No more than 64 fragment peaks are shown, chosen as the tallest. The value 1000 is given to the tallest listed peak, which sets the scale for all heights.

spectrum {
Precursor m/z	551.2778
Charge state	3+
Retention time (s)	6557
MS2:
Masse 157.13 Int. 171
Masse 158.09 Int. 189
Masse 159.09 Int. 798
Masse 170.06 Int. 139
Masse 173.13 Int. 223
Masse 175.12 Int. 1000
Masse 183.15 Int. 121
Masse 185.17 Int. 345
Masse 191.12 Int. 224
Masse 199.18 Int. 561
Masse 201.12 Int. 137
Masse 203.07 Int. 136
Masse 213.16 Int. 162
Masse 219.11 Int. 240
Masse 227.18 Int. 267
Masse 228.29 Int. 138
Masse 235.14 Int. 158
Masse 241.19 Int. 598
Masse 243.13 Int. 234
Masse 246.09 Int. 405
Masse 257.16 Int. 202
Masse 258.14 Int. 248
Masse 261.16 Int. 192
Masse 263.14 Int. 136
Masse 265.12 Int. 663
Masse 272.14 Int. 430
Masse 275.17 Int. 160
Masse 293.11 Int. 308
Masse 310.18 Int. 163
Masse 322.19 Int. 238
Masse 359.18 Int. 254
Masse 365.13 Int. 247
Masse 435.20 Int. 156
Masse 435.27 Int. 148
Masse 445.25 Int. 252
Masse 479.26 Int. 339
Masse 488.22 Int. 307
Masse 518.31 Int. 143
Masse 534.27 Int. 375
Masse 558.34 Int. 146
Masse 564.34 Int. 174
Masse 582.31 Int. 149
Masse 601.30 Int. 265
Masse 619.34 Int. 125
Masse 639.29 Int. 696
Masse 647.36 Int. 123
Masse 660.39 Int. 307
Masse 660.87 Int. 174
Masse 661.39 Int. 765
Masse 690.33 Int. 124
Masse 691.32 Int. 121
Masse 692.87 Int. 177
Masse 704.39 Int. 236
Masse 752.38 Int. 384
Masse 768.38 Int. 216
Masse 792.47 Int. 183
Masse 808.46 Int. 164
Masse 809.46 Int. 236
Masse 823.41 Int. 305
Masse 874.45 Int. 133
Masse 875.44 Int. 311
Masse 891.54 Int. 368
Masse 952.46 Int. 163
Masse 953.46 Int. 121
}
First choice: MNIELVEALC(+57.02)GFQK
ID confidence: 99%
Explained intensity: 23% | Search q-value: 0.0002 | Neutral mass: 1650.812 Da | Order taken from the database: M1-N2, G11-F12, Q13-K14
Assigned peaks: 639.29 (y5); 246.09 (b2); 752.38 (y6); 479.26 (y4); 488.22 (b4); 823.41 (y7); 601.30 (b5); 359.18 (b3); 258.14 (y2-NH3); 365.13 (internal C(+57.02)GF); 257.16 (y2-H2O); 952.46 (y8); 275.17 (y2)

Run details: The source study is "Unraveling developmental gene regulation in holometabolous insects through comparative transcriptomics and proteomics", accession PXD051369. The sample comes from Bombyx mori. Sample details: material: whole animal; time: egg, freshly laid (white); stage: egg. Digested with trypsin. Instrument: Orbitrap Exploris 480; fragmentation: HCD.